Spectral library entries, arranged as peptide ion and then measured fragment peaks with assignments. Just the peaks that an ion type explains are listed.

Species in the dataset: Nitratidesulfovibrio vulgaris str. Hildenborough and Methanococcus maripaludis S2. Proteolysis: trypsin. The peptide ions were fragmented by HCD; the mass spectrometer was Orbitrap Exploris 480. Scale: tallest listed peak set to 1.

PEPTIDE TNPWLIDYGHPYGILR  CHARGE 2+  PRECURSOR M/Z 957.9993
216.098; 0.397 b2+ | 313.152; 0.170 b3+ | 397.225; 0.472 internal-PWL | 471.233; 0.233 a4+ | 499.229; 0.217 b4+ |
612.313; 0.259 b5+ | 625.337; 0.239 internal-PWLID | 718.427; 0.874 y6+ | 850.455; 0.731 y14++ | 850.955; 1.000 y14++ iso1 |
855.486; 0.248 y7+ | 912.504; 0.519 y8+ | 1075.569; 0.697 y9+ | 1190.598; 0.964 y10+ | 1303.684; 0.852 y11+ |
1416.771; 0.529 y12+
P(correct): 0.99

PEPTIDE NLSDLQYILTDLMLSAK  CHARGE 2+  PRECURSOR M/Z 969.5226
104.053; 0.169 Imm-M | 129.103; 0.728 y1-H2O+ | 136.077; 0.249 Imm-Y | 147.113; 0.205 y1+ | 200.140; 0.709 a2+ |
201.124; 0.178 y2-NH3+ | 228.135; 0.629 b2+ | 242.152; 0.254 internal-LQ | 305.184; 0.252 y3+ | 412.183; 0.168 b4-H2O+ |
418.265; 0.190 y4+ | 430.193; 0.513 b4+ | 526.257; 0.225 b5-NH3+ | 543.285; 0.242 b5+ | 662.389; 0.218 y6+ |
671.340; 0.178 b6+ | 777.415; 0.222 y7+ | 834.413; 0.302 b7+ | 878.468; 0.426 y8+ | 947.501; 0.207 b8+ |
991.553; 1.000 y9+ | 1104.629; 0.685 y10+ | 1267.700; 0.826 y11+ | 1395.752; 0.523 y12+
P(correct): 0.99

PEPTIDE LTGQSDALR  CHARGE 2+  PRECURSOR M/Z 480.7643
101.071; 0.048 Imm-Q | 175.120; 0.198 y1+ | 187.145; 0.298 a2+ | 197.129; 0.055 b2-H2O+ | 215.140; 0.222 b2+ |
359.243; 0.109 y3+ | 474.269; 0.079 y4+ | 561.300; 0.348 y5+ | 689.362; 0.138 y6+ | 729.355; 0.071 y7-NH3+ |
746.382; 1.000 y7+ | 847.431; 0.417 y8+
P(correct): 0.99

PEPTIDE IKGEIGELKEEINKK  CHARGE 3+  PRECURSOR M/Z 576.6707
129.102; 1.000 y1-H2O+ | 130.087; 0.064 y1-NH3+ | 147.113; 0.144 y1+ | 242.187; 0.065 b2+ | 428.252; 0.070 b4+ |
501.304; 0.075 y8++ | 538.975; 0.207 y14+++ | 594.335; 0.060 y10++ | 631.380; 0.047 y5+ | 650.878; 0.108 y11++ |
727.401; 0.074 b7+ | 734.906; 0.099 y13-H2O++ | 743.911; 0.833 y13++ | 760.423; 0.107 y6+ | 807.951; 0.324 y14++ |
888.519; 0.062 y7+ | 1001.600; 0.046 y8+ | 1187.670; 0.053 y10+
P(correct): 0.99